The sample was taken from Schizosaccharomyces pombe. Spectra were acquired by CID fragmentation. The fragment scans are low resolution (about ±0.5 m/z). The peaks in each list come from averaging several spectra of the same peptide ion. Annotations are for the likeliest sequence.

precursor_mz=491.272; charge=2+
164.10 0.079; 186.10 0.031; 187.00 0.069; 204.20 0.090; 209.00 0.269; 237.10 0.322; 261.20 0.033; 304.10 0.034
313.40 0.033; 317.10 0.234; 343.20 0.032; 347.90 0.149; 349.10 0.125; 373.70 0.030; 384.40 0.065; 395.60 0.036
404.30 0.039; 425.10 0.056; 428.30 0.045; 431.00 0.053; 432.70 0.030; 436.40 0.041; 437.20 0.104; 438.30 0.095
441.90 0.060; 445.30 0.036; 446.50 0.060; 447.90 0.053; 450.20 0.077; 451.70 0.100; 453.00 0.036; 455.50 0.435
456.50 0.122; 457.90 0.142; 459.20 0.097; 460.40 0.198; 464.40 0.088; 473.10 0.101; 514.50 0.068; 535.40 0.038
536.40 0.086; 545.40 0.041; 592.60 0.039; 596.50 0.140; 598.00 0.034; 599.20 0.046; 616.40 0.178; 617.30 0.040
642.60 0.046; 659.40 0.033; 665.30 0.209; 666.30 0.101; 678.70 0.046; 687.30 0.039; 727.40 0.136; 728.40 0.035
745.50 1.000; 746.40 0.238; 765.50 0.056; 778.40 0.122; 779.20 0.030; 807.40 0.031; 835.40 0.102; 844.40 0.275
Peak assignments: y2 = 204.20, y3 = 317.10, y5 = 545.40, y6 = 616.40, y7 = 745.50, y8 = 844.40, b2 = 237.10, b4 = 437.20, b5 = 536.40, b6 = 665.30, b7 = 778.40, b8 = 835.40, y2-H2O = 186.10, y4-H2O = 428.30, y7-H2O = 727.40, a2 = 209.00, a8 = 807.40, y6 13C = 617.30, b6 13C = 666.30, y7 13C = 746.40
Likeliest peptide: HVEAVELGK
Assignment confidence: 99%
Chemical formula: C43H72N12O14; Calculated mass: 980.5291 Da; Matched intensity: 53%; Cleavages seen: 8 of 8; Protein match: Exocyst complex component sec6 (sec6, O74846); Location: 52-60; Stretches of unproven order: none